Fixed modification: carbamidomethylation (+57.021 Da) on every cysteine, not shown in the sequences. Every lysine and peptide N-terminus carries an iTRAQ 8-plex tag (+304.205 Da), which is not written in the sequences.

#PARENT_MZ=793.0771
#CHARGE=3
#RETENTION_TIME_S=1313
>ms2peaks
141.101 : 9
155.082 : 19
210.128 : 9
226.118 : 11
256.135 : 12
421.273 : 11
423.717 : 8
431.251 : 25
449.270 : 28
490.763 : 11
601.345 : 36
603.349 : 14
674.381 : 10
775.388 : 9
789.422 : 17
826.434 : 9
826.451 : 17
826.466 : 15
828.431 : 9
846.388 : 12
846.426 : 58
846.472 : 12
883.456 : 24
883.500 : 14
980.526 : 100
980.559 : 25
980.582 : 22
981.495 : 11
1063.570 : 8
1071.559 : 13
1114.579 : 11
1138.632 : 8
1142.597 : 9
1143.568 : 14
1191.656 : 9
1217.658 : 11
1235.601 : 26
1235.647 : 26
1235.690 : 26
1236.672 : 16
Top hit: GSPGADGPAGAPGTPGPQGIAGQR
Estimated confidence: high
PTMs: only the fixed ones
Error: +0.2 ppm
Intensity explained: 56%
Protein: Collagen type I alpha 1 chain (COL1A1, A0ABI7YWL3)
Organism: Felis catus
Precursor neutral mass: 2376.209 Da
Order taken from the database: G1-S2, P3-G4, D6-G7, P8-A11, P12-T14, P15-G16, P17-Q18, G19-R24
Labelled peaks: PG internal = 155.082, PQ internal = 226.118, a2 = 421.273, b2-H2O = 431.251, b2 = 449.270, y10 2+ = 490.763, y6 = 601.345, b4 = 603.349, b5 = 674.381, y8 = 826.451, b7-H2O = 828.431, b7 = 846.426, y10 = 980.526, y11-H2O = 1063.570, a11 = 1114.579, b11 = 1142.597, y13-H2O = 1217.658, y13 = 1235.647

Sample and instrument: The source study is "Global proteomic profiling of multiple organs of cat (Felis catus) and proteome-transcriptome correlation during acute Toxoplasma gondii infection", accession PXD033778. organism=Felis catus. Recorded for this sample: time: 7 days post-infection. Cleaved with trypsin. MS used: TripleTOF 5600.